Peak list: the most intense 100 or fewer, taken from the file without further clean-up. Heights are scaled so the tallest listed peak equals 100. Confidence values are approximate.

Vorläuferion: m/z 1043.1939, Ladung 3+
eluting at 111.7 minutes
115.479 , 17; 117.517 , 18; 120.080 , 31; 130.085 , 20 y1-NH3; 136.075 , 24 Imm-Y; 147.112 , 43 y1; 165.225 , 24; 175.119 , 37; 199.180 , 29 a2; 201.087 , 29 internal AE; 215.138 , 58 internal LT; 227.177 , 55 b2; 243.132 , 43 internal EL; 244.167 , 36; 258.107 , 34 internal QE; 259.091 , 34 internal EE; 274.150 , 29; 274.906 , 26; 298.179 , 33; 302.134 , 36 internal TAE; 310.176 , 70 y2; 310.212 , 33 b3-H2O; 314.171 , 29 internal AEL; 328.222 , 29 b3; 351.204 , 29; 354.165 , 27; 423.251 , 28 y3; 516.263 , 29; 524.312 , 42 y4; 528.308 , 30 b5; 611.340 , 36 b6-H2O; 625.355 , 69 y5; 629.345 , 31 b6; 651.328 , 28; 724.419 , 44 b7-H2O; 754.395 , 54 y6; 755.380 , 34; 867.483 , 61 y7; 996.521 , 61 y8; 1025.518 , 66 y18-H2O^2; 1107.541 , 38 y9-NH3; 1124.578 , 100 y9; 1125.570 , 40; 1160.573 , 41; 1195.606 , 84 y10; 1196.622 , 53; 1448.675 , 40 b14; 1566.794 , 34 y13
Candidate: ILTAETLTGC(+57.02)STAELEELAQELETTLYK
Assignment confidence: almost certain
Formula: C135H223N31O51S
Monoisotopic mass: 3126.5530 Da
Error: +2.2 ppm
Bonds covered: 16 of 27
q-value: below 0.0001
Protein match: Transmembrane protein (TGME49_311230, A0A125YPQ0)
Species: Toxoplasma gondii
Precursor neutral mass: 3126.560 Da
Order not shown by the fragments: A4-E5, L7-E14, E16-L18

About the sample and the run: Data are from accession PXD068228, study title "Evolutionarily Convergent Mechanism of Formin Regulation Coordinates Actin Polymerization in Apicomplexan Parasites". Species sampled: Toxoplasma gondii ME49. The protein sample was treated with trypsin for digestion. Spectrometer: Orbitrap Eclipse.